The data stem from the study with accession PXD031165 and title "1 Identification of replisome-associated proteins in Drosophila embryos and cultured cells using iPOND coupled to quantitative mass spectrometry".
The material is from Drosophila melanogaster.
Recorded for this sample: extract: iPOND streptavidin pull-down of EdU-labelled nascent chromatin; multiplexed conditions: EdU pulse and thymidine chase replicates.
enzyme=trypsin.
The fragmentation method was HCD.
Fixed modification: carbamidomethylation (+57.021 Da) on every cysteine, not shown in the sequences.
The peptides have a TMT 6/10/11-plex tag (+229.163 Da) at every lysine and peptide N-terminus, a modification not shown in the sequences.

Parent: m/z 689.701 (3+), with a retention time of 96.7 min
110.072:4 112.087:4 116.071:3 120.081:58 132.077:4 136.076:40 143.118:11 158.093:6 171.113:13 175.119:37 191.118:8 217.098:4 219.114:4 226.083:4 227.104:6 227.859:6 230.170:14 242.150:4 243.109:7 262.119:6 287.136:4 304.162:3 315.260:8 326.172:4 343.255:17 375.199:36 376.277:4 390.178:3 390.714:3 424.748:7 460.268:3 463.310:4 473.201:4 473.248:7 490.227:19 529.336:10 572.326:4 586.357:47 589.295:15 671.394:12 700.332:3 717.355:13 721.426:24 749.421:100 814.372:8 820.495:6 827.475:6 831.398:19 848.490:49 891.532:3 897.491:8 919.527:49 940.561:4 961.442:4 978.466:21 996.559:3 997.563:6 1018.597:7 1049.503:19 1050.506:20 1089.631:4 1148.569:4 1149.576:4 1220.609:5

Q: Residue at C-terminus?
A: The residue is arginine (R).

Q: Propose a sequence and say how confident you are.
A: IWGYVAVAFNQVDAER (99%)

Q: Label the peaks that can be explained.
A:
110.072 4 ?
112.087 4 immonium R-NH3
116.071 3 ?
120.081 58 immonium F
132.077 4 ?
136.076 40 immonium Y
143.118 11 internal VA-CO
158.093 6 y1-NH3
171.113 13 internal VA
175.119 37 y1
191.118 8 internal AF-CO
217.098 4 ?
219.114 4 internal AF
226.083 4 ?
227.104 6 ?
227.859 6 ?
230.170 14 intact tag
242.150 4 internal AVA
243.109 7 internal NQ
262.119 6 internal FN
287.136 4 y2-NH3
304.162 3 y2
315.260 8 a1
326.172 4 ?
343.255 17 b1
375.199 36 y3
376.277 4 ?
390.178 3 internal FNQ
390.714 3 ?
424.748 7 ?
460.268 3 ?
463.310 4 ?
473.201 4 y4-NH3
473.248 7 ?
490.227 19 y4
529.336 10 b2
572.326 4 ?
586.357 47 b3
589.295 15 y5
671.394 12 ?
700.332 3 y6-NH3
717.355 13 y6
721.426 24 a4
749.421 100 b4
814.372 8 y7-NH3
820.495 6 a5
827.475 6 ?
831.398 19 y7
848.490 49 b5
891.532 3 a6
897.491 8 ?
919.527 49 b6
940.561 4 ?
961.442 4 y8-NH3
978.466 21 y8
996.559 3 ?
997.563 6 ?
1018.597 7 b7
1049.503 19 y9
1050.506 20 y9 13C
1089.631 4 b8
1148.569 4 y10
1149.576 4 y10 13C
1220.609 5 ?

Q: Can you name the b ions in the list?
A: b1, b2, b3, b4, b5, b6, b7 and b8.

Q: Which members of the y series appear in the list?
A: y1, y2, y3, y4, y5, y6, y7, y8, y9 and y10.

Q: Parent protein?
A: IP03290p1 (CG10731-RA, K7SMK4), residues 36 to 51; number of other genes with the same peptide: 1.